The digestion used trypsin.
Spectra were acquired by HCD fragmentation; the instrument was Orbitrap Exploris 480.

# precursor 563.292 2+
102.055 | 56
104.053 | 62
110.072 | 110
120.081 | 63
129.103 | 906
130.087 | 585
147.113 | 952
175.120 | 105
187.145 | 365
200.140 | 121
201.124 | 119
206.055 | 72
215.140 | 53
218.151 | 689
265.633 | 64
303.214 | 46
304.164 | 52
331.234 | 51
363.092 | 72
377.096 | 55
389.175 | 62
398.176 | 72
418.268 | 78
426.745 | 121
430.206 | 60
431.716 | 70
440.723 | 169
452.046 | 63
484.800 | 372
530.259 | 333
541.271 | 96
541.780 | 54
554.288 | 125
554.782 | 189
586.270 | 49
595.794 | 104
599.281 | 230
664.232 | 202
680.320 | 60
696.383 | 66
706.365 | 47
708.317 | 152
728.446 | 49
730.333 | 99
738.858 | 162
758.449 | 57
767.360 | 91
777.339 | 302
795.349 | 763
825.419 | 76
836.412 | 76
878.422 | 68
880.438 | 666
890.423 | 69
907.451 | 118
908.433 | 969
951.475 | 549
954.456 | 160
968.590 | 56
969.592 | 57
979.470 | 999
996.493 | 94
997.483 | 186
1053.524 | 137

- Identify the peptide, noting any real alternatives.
  TGDRFMSLAK [confident]

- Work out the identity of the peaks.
  b9 at 979.470; b8 at 908.433; y1 at 147.113; y1-18 at 129.103; b7 at 795.349; y2 at 218.151; a8 at 880.438; y1-17 at 130.087; a9 at 951.475; b7-18 at 777.339; precursor-17(2+) at 554.782; b6 at 708.317; precursor-18(2+) at 554.288; y2-18 at 200.140; y7(2+) at 426.745; y2-17 at 201.124; y4 at 418.268; b7(2+) at 398.176; b8-18 at 890.423; y6 at 696.383; imm. F at 120.081; b7-18(2+) at 389.175; imm. M at 104.053; a6 at 680.320; b4 at 430.206; y3 at 331.234

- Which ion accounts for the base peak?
  The signal at m/z 979.470 is annotated b9: the first 9 residues (TGDRFMSLA), charge 1+.

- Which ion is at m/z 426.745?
  Peak m/z 426.745 -> y7(2+): the last 7 residues (RFMSLAK), charge 2+.

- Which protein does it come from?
  Iron-only hydrogenase maturation protein HydG (SAMN02745219_01259, A0A1M6ENG3, Desulfofundulus thermosubterraneus), residues 393 to 402.

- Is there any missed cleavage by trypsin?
  It contains 1, located after R4.